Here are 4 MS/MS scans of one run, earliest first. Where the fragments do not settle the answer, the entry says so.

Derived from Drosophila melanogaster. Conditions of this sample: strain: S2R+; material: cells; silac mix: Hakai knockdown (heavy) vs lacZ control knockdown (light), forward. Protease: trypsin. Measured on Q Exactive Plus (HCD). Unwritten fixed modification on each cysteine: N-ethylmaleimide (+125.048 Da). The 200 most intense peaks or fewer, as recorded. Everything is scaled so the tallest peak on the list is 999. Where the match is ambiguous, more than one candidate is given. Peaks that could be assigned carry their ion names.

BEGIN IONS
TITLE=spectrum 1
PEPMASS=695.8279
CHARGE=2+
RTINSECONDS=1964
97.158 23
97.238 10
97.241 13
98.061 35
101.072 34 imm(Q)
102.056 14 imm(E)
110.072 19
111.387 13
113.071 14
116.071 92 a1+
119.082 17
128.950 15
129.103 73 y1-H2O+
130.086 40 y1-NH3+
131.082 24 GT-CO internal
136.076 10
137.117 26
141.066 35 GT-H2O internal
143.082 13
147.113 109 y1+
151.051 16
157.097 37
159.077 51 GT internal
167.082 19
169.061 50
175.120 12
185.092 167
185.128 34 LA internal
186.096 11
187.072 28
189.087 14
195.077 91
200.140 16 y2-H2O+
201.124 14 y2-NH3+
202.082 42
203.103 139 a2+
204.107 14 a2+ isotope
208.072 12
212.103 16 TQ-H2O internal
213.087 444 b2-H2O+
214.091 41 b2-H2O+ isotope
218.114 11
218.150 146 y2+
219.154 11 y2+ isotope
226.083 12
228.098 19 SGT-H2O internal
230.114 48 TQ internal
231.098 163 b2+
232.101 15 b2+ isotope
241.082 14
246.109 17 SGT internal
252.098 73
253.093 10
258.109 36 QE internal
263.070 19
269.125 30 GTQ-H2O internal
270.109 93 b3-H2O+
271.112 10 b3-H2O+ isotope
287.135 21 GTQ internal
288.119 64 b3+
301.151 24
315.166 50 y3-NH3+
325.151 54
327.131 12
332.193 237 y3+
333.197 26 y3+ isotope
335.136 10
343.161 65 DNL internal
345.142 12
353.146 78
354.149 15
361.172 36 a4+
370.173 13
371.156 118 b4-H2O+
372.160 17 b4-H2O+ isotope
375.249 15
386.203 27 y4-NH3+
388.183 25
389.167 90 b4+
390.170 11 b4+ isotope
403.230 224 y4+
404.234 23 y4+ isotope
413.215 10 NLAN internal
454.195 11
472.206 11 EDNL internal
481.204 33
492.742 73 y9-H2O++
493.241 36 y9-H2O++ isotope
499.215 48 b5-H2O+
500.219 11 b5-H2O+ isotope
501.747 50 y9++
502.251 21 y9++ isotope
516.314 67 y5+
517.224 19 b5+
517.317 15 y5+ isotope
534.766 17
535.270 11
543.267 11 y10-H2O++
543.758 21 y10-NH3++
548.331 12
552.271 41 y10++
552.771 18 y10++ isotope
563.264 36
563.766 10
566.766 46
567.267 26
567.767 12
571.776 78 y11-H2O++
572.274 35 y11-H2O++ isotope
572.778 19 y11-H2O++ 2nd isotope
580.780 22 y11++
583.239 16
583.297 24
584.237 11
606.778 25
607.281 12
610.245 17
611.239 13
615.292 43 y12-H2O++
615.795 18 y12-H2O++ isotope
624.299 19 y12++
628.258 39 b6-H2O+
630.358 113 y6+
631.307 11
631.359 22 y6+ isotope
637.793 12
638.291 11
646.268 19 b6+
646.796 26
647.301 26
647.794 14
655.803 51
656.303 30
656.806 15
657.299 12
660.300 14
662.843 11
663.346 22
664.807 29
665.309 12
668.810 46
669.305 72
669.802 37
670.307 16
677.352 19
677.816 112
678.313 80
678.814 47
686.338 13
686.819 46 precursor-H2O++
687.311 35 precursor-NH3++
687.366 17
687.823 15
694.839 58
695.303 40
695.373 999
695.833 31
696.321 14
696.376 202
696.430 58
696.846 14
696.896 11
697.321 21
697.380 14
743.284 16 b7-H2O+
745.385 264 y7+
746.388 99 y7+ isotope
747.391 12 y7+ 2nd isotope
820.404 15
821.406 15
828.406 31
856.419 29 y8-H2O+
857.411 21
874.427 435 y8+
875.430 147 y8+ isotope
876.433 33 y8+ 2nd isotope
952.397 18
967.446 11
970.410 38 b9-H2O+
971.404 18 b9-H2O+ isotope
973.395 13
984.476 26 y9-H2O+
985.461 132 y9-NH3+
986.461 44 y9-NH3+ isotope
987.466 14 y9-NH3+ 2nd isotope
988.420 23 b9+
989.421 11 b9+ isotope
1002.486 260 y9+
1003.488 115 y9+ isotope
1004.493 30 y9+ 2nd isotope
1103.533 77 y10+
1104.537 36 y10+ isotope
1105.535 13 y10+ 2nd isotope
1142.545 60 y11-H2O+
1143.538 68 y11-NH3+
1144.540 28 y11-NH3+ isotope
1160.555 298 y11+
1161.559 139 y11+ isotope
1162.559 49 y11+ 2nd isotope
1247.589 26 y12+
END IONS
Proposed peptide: (+42.01)-TSGTQEDNLANAK
Assignment confidence: leaning, 70%
Runners-up: other [doubtful, 30%]

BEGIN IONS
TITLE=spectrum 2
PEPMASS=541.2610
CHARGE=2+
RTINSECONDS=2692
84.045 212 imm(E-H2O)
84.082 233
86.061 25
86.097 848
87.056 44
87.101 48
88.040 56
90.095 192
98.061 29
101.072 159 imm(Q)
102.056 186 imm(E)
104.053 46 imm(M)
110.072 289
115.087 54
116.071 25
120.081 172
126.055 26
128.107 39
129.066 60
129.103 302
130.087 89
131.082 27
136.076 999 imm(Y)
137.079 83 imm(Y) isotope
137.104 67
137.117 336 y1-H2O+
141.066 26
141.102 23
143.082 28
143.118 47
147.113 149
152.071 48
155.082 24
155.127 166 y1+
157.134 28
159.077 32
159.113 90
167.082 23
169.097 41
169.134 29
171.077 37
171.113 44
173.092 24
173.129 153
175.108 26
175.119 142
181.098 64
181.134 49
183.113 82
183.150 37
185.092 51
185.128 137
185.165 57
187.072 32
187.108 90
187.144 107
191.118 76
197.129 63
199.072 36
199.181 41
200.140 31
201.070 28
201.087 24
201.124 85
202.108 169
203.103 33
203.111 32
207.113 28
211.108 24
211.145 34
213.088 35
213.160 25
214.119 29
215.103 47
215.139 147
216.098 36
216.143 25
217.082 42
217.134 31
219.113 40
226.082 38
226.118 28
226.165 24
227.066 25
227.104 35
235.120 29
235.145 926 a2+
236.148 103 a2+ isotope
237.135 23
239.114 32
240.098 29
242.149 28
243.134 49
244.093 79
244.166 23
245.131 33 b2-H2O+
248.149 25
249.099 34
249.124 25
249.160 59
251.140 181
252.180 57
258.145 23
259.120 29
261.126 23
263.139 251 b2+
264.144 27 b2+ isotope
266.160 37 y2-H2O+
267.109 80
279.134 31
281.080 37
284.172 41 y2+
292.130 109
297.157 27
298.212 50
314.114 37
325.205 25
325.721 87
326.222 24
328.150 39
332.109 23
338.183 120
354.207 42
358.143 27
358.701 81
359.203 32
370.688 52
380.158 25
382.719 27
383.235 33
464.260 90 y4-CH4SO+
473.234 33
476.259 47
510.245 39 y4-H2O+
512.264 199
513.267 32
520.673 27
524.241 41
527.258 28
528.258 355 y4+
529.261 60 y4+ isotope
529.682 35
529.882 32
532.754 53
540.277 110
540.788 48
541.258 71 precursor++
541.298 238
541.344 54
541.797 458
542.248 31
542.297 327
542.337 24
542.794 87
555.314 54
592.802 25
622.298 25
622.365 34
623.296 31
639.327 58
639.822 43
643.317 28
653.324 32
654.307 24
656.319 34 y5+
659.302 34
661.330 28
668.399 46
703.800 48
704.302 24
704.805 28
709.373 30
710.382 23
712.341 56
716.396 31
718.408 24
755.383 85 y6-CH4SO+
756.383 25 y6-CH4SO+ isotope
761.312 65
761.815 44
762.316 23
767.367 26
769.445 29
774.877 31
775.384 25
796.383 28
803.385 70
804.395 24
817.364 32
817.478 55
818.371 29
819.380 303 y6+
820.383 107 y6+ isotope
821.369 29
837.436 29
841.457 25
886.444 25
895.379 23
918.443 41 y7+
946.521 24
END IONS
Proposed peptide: YVYQPM(+15.99)EK(+8.01)
Assignment confidence: fairly confident, 90%

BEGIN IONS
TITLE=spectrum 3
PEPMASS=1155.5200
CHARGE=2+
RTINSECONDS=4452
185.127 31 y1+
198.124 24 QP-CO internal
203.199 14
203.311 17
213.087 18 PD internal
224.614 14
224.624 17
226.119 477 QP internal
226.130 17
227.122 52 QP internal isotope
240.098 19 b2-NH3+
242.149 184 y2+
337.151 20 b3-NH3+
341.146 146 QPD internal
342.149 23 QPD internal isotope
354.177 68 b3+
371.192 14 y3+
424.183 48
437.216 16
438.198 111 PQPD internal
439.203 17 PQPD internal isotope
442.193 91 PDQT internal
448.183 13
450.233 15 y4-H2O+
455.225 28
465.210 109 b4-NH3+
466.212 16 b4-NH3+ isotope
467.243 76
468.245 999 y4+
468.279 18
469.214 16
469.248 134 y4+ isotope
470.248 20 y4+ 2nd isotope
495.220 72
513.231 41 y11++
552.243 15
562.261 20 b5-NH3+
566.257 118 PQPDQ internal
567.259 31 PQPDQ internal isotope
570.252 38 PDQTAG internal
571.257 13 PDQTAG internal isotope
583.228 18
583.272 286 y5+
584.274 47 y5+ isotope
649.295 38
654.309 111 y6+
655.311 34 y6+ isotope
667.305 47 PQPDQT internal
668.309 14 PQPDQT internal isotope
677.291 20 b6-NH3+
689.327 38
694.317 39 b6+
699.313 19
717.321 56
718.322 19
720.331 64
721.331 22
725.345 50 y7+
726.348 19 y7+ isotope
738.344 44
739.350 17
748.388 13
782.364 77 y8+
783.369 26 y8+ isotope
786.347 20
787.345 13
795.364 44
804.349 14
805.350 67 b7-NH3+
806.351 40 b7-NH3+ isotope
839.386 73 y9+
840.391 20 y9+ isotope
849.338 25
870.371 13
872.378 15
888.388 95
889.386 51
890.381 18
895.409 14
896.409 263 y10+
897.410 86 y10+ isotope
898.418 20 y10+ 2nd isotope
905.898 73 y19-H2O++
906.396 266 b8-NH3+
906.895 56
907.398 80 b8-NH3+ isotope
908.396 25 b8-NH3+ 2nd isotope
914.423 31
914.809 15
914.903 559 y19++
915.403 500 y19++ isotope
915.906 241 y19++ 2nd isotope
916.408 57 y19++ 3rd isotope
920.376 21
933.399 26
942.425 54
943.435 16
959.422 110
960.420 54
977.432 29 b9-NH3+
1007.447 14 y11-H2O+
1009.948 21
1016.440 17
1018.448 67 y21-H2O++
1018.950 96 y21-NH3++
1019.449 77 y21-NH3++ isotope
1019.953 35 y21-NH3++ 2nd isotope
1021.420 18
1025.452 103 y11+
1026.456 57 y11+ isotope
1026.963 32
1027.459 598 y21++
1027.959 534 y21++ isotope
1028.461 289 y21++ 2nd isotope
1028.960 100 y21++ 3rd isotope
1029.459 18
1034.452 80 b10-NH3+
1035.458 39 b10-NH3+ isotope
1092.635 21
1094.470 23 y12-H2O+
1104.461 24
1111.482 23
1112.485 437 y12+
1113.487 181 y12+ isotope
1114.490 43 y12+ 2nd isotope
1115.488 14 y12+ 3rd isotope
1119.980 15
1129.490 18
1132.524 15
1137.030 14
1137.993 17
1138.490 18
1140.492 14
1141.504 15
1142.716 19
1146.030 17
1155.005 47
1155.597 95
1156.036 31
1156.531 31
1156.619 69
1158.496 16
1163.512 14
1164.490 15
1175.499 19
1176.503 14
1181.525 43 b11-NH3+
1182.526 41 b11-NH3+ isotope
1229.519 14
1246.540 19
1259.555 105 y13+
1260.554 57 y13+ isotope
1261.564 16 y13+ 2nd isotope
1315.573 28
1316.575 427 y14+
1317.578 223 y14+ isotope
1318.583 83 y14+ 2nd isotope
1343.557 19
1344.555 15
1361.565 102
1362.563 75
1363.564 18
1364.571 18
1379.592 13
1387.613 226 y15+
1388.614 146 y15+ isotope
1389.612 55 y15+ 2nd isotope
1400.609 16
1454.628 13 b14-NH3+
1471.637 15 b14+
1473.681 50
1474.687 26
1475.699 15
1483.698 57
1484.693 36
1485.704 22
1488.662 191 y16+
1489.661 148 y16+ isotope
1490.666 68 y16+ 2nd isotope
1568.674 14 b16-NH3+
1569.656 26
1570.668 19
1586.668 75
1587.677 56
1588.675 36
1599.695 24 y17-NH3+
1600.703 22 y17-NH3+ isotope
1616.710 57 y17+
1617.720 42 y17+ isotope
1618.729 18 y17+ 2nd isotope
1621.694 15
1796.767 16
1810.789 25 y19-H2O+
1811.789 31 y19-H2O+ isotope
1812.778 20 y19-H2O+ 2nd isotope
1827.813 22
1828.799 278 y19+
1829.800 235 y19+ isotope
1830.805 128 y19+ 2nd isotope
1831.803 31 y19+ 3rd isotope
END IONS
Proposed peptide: QQPQPDQTAGFSEGGGAADPEGR(+10.01)
Assignment confidence: confident, 99%

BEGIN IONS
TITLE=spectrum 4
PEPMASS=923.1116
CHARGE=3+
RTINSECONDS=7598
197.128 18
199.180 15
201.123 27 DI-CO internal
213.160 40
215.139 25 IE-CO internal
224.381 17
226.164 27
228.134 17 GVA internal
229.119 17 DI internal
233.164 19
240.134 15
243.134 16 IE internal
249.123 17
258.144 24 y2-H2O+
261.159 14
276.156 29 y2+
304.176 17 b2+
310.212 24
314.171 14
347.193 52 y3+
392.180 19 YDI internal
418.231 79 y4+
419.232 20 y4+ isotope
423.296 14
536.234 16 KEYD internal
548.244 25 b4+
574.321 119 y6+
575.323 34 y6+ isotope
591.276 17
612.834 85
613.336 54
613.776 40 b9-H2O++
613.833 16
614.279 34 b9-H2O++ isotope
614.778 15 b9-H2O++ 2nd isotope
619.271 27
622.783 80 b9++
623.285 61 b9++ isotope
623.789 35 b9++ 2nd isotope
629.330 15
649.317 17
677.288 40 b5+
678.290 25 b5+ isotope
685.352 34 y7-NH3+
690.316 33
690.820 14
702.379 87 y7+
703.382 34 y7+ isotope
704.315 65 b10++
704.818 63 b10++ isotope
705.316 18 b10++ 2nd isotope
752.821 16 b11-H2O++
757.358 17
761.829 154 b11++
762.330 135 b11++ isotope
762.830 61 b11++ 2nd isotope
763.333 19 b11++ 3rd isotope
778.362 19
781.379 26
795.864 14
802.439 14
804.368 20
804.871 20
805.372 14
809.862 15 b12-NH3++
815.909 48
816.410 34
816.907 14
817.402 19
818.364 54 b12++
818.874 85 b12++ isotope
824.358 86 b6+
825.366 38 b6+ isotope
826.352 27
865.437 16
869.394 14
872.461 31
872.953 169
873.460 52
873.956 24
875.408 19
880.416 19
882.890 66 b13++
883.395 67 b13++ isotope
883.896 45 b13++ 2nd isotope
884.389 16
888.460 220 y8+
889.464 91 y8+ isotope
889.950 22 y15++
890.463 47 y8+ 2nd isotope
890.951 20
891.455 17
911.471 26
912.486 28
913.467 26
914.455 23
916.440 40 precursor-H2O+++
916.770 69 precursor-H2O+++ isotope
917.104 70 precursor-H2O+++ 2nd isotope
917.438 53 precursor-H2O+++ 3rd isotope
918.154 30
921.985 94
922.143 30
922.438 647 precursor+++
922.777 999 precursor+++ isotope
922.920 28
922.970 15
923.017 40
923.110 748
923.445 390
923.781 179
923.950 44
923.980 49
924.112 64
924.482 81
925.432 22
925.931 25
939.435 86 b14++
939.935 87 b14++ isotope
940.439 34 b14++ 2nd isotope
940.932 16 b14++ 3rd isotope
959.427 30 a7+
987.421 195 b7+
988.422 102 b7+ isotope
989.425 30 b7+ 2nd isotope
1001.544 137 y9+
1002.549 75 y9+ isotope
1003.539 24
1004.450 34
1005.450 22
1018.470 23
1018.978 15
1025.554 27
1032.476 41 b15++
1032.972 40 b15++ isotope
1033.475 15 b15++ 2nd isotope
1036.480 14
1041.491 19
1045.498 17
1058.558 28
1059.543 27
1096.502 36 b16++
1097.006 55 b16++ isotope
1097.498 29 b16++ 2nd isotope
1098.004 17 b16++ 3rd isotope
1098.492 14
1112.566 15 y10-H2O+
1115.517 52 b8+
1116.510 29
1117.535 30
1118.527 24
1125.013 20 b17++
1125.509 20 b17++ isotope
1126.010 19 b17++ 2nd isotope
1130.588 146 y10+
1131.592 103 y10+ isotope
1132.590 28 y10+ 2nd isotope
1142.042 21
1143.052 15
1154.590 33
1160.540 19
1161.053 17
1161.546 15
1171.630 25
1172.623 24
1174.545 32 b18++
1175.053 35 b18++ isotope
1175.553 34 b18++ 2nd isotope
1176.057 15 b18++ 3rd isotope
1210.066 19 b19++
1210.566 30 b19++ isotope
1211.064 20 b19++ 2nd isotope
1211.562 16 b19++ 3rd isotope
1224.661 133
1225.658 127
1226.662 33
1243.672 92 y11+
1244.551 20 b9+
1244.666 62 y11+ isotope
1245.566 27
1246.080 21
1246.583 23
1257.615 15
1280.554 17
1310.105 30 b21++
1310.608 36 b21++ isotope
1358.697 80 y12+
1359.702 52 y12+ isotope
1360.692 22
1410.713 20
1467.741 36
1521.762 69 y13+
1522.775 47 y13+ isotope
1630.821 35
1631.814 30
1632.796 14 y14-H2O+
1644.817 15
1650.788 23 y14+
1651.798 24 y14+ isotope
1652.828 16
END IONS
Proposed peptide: FRDEEFYKEYDIELWQGVAAEK isolated at M+2
Assignment confidence: confident, 99%